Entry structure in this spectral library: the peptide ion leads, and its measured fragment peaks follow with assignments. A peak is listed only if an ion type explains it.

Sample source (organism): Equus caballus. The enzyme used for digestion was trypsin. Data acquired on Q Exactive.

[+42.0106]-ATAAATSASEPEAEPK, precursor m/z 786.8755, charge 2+
129.103 7 y1-H2O+
197.092 51 b2-H2O+
215.103 29 b2+
226.155 13 y2-H2O+
227.103 12 internal EP
244.166 50 y2+
268.129 54 b3-H2O+
286.140 100 b3+
298.140 23 internal PEA
355.198 13 y3-H2O+
357.177 80 b4+
427.182 27 internal EPEA
428.214 33 b5+
444.245 13 y4+
670.338 30 y6+
1044.476 14 y10+
1145.527 12 y11+
Assignment confidence: 99%